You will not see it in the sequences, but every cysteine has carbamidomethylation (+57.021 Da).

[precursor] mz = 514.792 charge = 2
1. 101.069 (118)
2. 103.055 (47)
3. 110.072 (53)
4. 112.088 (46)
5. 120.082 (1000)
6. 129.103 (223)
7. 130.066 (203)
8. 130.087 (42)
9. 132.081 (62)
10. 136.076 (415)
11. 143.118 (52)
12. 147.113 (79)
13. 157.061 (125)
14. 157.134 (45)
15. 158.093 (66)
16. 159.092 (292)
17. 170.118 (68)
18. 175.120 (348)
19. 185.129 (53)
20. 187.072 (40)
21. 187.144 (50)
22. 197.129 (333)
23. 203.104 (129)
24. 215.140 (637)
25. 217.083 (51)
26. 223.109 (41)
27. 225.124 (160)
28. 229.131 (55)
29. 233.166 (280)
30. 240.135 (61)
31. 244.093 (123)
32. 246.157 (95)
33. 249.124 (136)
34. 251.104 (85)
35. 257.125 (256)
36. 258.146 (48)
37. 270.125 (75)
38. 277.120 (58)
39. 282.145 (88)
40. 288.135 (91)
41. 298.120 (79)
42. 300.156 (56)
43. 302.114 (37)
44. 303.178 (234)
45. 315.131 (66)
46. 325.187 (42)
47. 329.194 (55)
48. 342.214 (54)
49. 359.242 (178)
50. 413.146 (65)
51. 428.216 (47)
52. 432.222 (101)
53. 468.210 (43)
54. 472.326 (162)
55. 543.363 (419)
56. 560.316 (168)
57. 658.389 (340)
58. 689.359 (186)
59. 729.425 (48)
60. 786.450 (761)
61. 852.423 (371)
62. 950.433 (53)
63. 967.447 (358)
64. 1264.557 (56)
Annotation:
y1 175.12
y2 246.16
y3 359.24
y4 472.33
y5 543.36
y6 658.39
y7 729.43
y8 786.45
b3 300.16
y1-NH3 158.09
y2-NH3 229.13
y3-NH3 342.21
b2-H2O 225.12
b3-H2O 282.15
b5-H2O 468.21
a2 215.14
internal-GAD 244.09
internal-GADA 315.13
imm(R-NH3) 112.09
Match: EIGADALLAR - high, 99%
Calculated mass: 1027.5662 Da
Backbone bonds with an ion: 8 of 9
Precursor neutral mass: 1027.569 Da
Order not shown by the fragments: E1-I2
Probable co-eluting peptide: LFEWDYEKEQR [z=3] - y2 303.18, y3 432.22, y4 560.32, y5 689.36, y6 852.42, y7 967.45

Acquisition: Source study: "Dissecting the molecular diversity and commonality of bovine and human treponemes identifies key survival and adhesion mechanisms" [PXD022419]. The sample: material: cell pellet. For digestion, trypsin was used. The peptides were measured on Q Exactive.